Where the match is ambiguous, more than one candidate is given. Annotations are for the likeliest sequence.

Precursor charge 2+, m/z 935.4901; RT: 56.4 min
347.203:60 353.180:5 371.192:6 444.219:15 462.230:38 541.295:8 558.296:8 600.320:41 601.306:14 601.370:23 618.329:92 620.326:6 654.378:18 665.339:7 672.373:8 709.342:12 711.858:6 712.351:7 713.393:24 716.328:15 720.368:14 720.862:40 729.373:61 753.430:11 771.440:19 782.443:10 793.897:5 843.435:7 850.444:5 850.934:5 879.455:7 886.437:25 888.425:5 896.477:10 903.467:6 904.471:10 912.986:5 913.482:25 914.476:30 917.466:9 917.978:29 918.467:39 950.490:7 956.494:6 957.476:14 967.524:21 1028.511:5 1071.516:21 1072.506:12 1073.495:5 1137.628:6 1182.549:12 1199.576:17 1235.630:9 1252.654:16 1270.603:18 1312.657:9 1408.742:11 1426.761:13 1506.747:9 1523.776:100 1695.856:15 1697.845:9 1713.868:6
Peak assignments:
ion	m/z
y3	347.203
y4	462.230
y5	618.329
y8	903.467
y12^2	665.339
y13^2	729.373
y14^2	793.897
y15^2	850.444
b5	541.295
b6	654.378
b7	782.443
b8	896.477
b9	967.524
b11	1137.628
b12	1252.654
b13	1408.742
b14	1523.776
b16	1695.856
y4-18	444.219
y5-18	600.320
y5-17	601.306
y6-17	716.328
y8-17	886.437
y9-18	956.494
y9-17	957.476
y10-17	1071.516
y11-17	1199.576
y12-17	1312.657
y13-18^2	720.368
y13-17^2	720.862
b8-17	879.455
b9-17	950.490
b12-17	1235.630
b14-17	1506.747
int(IEQ-18)	353.180
int(IEQ)	371.192
Sequence: AVIEQLQNAGIDRDTAR
Reliability: 0.99
Modified residues: none
Elemental formula: C77H132N26O28
Precursor error: -2.6 ppm
Matched intensity: 67%
Bonds covered: 13 of 16
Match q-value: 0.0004
Order taken from the database: A1-V2, G10-I11, T15-A16

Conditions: Proteins were proteolysed with trypsin. Instrument: LTQ Orbitrap Velos, CID.